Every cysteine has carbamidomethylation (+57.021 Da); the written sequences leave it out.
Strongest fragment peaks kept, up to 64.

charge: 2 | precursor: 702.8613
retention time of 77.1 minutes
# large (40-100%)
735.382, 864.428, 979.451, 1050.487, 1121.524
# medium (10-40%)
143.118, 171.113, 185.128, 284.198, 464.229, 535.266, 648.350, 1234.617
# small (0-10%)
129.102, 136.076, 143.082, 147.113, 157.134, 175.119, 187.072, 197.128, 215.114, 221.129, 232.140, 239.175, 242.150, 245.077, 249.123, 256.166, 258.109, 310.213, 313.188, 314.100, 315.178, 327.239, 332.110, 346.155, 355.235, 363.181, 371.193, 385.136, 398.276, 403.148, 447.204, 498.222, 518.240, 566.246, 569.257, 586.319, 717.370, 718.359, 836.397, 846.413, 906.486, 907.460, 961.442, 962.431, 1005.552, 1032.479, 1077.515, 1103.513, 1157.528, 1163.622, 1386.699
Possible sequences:
- GILAADESIATMGR, probability 0.99
Theoretical neutral mass: 1403.7079 Da
Bonds covered: 12 of 13
Residues the ladder does not order: G1-I2
Fragment ions:
m/z 143.082: int AA
m/z 143.118: a2
m/z 157.134: int LA-CO
m/z 171.113: b2
m/z 175.119: y1
m/z 185.128: int LA
m/z 187.072: int AD
m/z 215.114: y2-NH3
m/z 232.140: y2
m/z 245.077: int DE
m/z 256.166: int LAA
m/z 258.109: int AAD
m/z 284.198: b3
m/z 314.100: int DES-H2O
m/z 327.239: a4
m/z 332.110: int DES
m/z 346.155: y3-NH3
m/z 355.235: b4
m/z 363.181: y3
m/z 371.193: int LAAD
m/z 403.148: int ADES
m/z 447.204: y4-NH3
m/z 464.229: y4
m/z 518.240: y5-NH3
m/z 535.266: y5
m/z 648.350: y6
m/z 717.370: y7-H2O
m/z 718.359: y7-NH3
m/z 735.382: y7
m/z 846.413: y8-H2O
m/z 864.428: y8
m/z 961.442: y9-H2O
m/z 962.431: y9-NH3
m/z 979.451: y9
m/z 1032.479: y10-H2O
m/z 1050.487: y10
m/z 1103.513: y11-H2O
m/z 1121.524: y11
m/z 1234.617: y12

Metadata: Sample conditions: organism: Cuerna striata; material: spermatostyles (pooled from several males); extract: SDS-PAGE gel slice, in-gel tryptic digest; fraction: gel slice 2. The protease here was trypsin. Tandem mass spectra were obtained on Orbitrap Fusion Lumos.